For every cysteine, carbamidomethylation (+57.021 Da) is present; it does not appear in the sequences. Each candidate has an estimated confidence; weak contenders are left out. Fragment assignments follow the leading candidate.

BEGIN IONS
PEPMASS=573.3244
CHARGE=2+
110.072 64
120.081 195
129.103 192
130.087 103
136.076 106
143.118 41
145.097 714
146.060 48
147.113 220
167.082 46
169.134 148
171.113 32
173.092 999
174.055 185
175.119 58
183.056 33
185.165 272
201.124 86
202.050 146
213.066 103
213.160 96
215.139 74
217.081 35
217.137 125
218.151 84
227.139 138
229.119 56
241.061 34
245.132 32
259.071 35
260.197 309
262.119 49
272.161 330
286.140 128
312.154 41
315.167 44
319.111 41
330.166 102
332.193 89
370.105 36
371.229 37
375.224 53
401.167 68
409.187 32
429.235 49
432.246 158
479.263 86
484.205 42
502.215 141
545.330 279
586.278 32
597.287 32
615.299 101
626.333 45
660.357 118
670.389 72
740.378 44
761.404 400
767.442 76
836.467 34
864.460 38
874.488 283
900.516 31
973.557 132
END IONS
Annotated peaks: 147.113 is y1; 260.197 is y2; 375.224 is y3; 432.246 is y4; 545.330 is y5; 660.357 is y6; 761.404 is y7; 874.488 is y8; 973.557 is y9; 173.092 is b2; 272.161 is b3; 129.103 is y1-18; 130.087 is y1-17; 429.235 is y8-17^2+; 145.097 is a2; 143.118 is int. AV-28; 171.113 is int. AV; 185.165 is int. VI-28; 201.124 is int. DI-28; 213.160 is int. VI; 215.139 is int. IT; 217.081 is int. TD; 229.119 is int. DI; 286.140 is int. DIG; 312.154 is int. ITD-18; 330.166 is int. ITD; 401.167 is int. DIGD
Top candidate: TAVITDIGDIK
ID confidence: 99%
Close rivals: none in contention
Calculated monoisotopic mass: 1144.6340 Da
Error: +0.3 ppm
Explained intensity: 67%
Bond coverage: 9 of 10
Neutral mass: 1144.634 Da
Order not fixed by the main ion series: T1-A2

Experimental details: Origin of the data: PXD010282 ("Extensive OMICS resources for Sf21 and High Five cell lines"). The study covers Spodoptera frugiperda and Trichoplusia ni. Recorded for this sample: strain: Sf21; material: cells; extract: tryptic peptides, high pH reversed-phase prefractionated; method: MaxQuant Andromeda peak list, HCD FTMS. The digestion used trypsin. Fragments with a clear isotope pattern were recalculated as singly charged ions.